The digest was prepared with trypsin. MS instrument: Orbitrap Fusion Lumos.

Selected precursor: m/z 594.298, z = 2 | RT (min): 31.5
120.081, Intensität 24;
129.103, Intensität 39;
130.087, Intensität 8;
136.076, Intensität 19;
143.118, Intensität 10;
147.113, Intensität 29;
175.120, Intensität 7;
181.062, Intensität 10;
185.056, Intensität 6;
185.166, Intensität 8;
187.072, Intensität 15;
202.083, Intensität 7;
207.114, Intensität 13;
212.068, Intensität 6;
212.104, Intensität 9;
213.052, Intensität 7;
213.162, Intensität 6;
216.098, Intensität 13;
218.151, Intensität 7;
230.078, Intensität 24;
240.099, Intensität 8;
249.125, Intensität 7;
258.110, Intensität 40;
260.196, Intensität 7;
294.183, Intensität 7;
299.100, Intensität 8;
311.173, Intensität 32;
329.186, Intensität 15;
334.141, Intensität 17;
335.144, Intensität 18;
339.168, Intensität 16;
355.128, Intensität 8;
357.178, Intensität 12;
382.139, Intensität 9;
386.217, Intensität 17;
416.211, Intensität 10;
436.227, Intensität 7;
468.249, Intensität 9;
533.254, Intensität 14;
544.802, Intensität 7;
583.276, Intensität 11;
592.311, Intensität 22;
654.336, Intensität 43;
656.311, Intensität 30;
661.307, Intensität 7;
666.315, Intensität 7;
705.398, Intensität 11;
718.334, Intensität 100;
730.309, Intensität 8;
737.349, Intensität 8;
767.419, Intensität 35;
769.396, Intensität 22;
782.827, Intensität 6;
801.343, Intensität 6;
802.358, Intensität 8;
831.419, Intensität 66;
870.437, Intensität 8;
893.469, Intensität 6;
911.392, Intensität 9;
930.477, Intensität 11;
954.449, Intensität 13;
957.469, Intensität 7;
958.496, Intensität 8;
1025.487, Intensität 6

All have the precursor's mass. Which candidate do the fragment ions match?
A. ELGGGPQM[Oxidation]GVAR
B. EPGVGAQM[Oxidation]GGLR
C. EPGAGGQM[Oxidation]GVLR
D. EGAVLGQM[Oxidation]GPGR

Answer: D
Matched b and y ion counts: 5 for A, 2 for B, 1 for C and 10 for D.

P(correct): 0.99
Peak labels: {"y1": 175.120, "y4": 386.217, "y5": 533.254, "y6": 661.307, "y7": 718.334, "y8": 831.419, "y8++": 416.211, "b2": 187.072, "b3": 258.110, "b4": 357.178, "y7-CH4SO": 654.336, "y8-CH4SO": 767.419, "b3-H2O": 240.099, "b4-H2O": 339.168, "a4": 329.186, "internal-GPG": 212.104}